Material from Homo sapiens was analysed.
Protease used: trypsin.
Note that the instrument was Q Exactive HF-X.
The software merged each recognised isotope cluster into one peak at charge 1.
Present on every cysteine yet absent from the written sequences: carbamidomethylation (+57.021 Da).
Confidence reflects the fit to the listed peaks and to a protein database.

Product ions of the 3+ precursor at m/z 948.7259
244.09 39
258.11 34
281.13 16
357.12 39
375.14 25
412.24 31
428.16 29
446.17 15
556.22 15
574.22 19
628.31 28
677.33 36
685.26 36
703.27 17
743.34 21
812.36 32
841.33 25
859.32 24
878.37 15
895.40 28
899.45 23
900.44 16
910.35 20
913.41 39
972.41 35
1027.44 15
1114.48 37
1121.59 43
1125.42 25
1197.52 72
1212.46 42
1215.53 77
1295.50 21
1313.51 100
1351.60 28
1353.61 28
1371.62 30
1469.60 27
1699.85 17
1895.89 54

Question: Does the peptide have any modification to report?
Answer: Yes, the peptide has phosphorylation on S19 and a SILAC label on K26.

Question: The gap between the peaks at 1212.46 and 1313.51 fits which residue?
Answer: Delta = 101.05; match: threonine (T) (residue mass 101.05).

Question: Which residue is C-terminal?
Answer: Lysine, written K.

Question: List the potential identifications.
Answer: ENMAQESSIQEQGVTSNTS[+79.9663]DSESSSK[+4.0251]
Match confidence: 98%

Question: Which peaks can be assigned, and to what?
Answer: 412.24 = y(4), 628.31 = y(6), 743.34 = y(7), 910.35 = y(8), 1125.42 = y(10), 1212.46 = y(11), 1313.51 = y(12), 1469.60 = y(14), 244.09 = b(2), 375.14 = b(3), 446.17 = b(4), 574.22 = b(5), 703.27 = b(6), 812.36 = y(8)-H3PO4, 913.41 = y(9)-H3PO4, 1027.44 = y(10)-H3PO4, 1114.48 = y(11)-H3PO4, 1215.53 = y(12)-H3PO4, 1295.50 = y(12)-H2O, 1371.62 = y(14)-H3PO4, 357.12 = b(3)-H2O, 428.16 = b(4)-H2O, 556.22 = b(5)-H2O, 685.26 = b(6)-H2O, 859.32 = b(8)-H2O, 972.41 = b(9)-H2O, 258.11 = internal-QE

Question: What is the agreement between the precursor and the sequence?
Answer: From the calculated m/z, 948.7269, an error of -1.1 ppm follows.

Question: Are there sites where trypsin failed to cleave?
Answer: No, none.